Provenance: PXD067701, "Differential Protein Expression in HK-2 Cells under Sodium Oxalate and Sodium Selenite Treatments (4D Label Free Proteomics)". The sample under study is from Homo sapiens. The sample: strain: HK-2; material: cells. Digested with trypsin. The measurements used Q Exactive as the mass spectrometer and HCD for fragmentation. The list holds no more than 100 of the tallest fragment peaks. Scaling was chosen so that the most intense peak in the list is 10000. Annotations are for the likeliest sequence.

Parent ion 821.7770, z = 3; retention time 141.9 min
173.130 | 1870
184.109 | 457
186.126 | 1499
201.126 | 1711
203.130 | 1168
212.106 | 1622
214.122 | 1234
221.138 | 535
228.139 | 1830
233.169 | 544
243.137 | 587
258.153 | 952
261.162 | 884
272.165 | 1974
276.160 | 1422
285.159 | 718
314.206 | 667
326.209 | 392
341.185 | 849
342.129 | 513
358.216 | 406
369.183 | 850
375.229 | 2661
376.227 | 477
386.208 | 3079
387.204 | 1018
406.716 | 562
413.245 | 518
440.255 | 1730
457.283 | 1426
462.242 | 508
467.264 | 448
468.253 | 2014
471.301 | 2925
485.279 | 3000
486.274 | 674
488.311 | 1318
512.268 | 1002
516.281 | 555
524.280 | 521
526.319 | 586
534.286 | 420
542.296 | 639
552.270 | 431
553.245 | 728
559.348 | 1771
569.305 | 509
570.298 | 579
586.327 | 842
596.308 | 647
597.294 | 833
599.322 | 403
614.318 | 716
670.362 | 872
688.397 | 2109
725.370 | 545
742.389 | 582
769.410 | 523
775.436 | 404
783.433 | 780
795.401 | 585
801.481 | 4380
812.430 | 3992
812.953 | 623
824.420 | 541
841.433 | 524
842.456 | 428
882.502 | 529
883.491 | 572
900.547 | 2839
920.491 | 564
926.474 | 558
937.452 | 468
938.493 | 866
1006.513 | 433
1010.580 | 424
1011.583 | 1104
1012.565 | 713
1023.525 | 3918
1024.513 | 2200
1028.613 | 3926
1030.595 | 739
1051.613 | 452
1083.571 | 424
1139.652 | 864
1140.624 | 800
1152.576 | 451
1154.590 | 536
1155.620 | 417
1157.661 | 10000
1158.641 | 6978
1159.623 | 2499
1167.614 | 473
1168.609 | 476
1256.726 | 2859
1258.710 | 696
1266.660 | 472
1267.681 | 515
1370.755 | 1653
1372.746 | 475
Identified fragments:
ion	m/z
y2 +NK	261.162
y4 +PL	471.301
y5 +D	586.327
y7 +PE	812.430
y7(2+)	406.716
y8 +N	926.474
y9 +P	1023.525
y9(2+)	512.268
y10 +E	1152.576
b2 +SI	201.126
b3 +I	314.206
b5 +YG	534.286
b7 +LQ	775.436
b8 +Y	938.493
b9 +L	1051.613
y5-NH3	569.305
y5-NH3(2+)	285.159
y7-NH3	795.401
y9-NH3	1006.513
b5-H2O	516.281
b8-H2O	920.491
a2	173.130
Candidate: SIIYGLQYLFLEPNPEDPLNK (0.99)
Chemical formula: C116H175N25O34 | Monoisotopic mass: 2462.2733 Da | Share of listed intensity explained: 20% | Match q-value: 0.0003 | From protein: NEDD8-conjugating enzyme Ubc12 (UBE2M, P61081) | Taxon: Homo sapiens | Cleavage: one end was not made by the enzyme | Stretches of unproven order: S1-I2, Y4-G5, L6-Q7, F10-L11, P15-E16, P18-L19, N20-K21